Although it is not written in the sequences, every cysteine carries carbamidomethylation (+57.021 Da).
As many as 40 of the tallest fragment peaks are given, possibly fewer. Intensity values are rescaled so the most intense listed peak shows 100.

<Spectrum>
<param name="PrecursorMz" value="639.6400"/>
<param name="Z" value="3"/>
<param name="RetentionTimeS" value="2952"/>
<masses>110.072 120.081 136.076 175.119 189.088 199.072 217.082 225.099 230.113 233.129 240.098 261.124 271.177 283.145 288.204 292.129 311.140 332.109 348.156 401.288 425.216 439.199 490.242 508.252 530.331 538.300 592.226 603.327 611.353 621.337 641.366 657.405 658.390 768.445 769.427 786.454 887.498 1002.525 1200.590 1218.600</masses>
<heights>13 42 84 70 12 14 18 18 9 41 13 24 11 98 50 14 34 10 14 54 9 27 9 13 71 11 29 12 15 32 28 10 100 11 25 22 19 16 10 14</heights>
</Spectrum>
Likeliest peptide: FYQPYSEDTQQQ(deam)IIR [confident]
Monoisotopic mass: 1915.8952 Da; Mass error: +1.5 ppm; Share of listed intensity explained: 85%; Backbone bonds with an ion: 11 of 14; Protein match: AP-3 complex subunit sigma-1 (AP3S1, Q92572); Position in protein: 19-33; Order taken from the database: F1-Y2, P4-Y5, S6-E7
Peak assignments: 175.119 (y1), 288.204 (y2), 401.288 (y3), 530.331 (y4), 658.390 (y5), 786.454 (y6), 887.498 (y7), 1002.525 (y8), 1218.600 (y10), 311.140 (b2), 439.199 (b3), 271.177 (y2-17), 641.366 (y5-17), 769.427 (y6-17), 1200.590 (y10-18), 283.145 (a2), 189.088 (int. SE-28), 199.072 (int. SE-18), 217.082 (int. SE), 230.113 (int. TQ), 233.129 (int. PY-28), 261.124 (int. PY), 292.129 (int. YQ), 332.109 (int. SED), 348.156 (int. PYS), 592.226 (int. PYSED), 120.081 (Imm-F), 136.076 (Imm-Y)

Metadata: The sample was sourced from Homo sapiens. Protease for the digest: trypsin. Which fragmentation method? HCD.